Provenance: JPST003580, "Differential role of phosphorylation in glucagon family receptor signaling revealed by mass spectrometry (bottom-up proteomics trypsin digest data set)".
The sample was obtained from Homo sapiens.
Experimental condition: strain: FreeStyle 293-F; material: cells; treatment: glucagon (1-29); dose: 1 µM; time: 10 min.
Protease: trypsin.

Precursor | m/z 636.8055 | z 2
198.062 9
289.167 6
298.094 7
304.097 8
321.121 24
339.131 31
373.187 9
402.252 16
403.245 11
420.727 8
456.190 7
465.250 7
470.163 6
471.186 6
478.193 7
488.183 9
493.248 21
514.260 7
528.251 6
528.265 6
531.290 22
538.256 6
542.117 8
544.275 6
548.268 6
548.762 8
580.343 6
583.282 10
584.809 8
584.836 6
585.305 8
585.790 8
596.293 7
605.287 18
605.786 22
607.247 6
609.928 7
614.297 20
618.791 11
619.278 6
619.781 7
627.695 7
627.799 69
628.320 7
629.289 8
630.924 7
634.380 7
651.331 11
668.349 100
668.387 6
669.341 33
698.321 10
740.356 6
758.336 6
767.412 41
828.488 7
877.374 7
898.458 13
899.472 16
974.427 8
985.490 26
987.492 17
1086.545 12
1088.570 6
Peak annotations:
* 289.167 = y2 +NR
* 402.252 = y3 +L
* 531.290 = y4 +E
* 668.349 = y5 +H
* 767.412 = y6 +V
* 898.458 = y7 +M
* 985.490 = y8 +S
* 493.248 = y8 2+
* 1086.545 = y9 +T
* 514.260 = y4-NH3
* 651.331 = y5-NH3
* 488.183 = b4-H2O
* 627.799 = precursor-H2O 2+
Interpretation: [Carbamidomethyl]-ETSMVHELNR
Reliability: 80%
Also possible: E[Carbamidomethyl]TSMVHELNR [10%]
Protein: Protein transport protein Sec61 subunit alpha isoform 1 (SEC61A1, P61619)
Position in protein: 406-415
Observed mass: 1271.596 Da